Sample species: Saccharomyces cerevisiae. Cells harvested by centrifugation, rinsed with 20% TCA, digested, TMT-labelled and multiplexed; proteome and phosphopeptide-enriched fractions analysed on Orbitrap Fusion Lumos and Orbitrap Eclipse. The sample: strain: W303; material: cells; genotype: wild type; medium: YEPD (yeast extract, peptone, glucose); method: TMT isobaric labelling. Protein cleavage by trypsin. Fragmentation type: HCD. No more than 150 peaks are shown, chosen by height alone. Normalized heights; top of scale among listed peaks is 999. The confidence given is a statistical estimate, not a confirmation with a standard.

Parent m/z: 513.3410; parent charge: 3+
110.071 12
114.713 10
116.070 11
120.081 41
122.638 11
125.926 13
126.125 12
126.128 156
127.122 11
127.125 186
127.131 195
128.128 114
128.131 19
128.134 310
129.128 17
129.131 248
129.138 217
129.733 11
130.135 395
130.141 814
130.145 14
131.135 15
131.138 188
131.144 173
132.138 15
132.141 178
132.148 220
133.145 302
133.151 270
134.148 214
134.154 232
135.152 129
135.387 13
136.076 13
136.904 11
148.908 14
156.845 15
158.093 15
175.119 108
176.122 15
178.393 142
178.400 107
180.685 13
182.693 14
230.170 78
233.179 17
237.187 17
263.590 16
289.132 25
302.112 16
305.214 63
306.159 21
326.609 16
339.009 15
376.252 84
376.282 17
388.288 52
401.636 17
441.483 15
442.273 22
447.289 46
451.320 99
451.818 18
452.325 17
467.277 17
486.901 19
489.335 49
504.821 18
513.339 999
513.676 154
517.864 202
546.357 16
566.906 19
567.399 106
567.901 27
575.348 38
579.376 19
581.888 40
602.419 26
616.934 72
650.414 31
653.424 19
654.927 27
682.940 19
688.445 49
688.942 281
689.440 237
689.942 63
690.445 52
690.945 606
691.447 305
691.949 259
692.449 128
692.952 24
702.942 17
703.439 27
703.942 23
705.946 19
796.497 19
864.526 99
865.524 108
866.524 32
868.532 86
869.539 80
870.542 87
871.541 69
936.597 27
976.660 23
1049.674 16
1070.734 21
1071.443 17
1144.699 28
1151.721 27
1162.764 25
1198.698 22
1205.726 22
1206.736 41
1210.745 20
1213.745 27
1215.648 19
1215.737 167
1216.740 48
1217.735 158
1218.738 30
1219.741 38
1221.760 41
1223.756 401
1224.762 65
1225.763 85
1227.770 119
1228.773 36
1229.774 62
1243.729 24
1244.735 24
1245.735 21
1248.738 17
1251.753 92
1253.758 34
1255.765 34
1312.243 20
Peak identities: y1 at 175.12 | y2 at 306.16 | y5 at 936.60 | y6 at 1049.67 | y7 at 1162.76 | y7++ at 581.89 | b1 at 376.25 | b2 at 489.34 | b3 at 602.42 | b4++ at 517.86 | b5++ at 567.40 | b6++ at 616.93 | y1-NH3 at 158.09 | y2-NH3 at 289.13 | p+++ at 513.34 | intact tag at 305.21 | reporter ion at 126.13 | reporter ion at 126.13 | reporter ion at 127.12 | reporter ion at 127.13 | reporter ion at 127.13 | reporter ion at 128.13 | reporter ion at 128.13 | reporter ion at 128.13 | reporter ion at 129.13 | reporter ion at 129.13 | reporter ion at 129.14 | reporter ion at 130.14 | reporter ion at 130.14 | reporter ion at 130.15 | reporter ion at 131.14 | reporter ion at 131.14 | reporter ion at 131.14 | reporter ion at 132.14 | reporter ion at 132.14 | reporter ion at 132.15 | reporter ion at 133.15 | reporter ion at 133.15 | reporter ion at 134.15 | reporter ion at 134.15 | reporter ion at 135.15 | y1 M+1 at 176.12 | p+++ M+1 at 513.68 | b5++ M+1 at 567.90
Interpretation: [TMTpro]-ALLK[TMTpro]VVMR
Assignment confidence: confident, 99%
Theoretical neutral mass: 1537.0035 Da
Intensity explained: 54%
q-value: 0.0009
From protein: Elongation factor 2 (EFT1, P32324)
Taxon: Saccharomyces cerevisiae
Observed mass: 1537.001 Da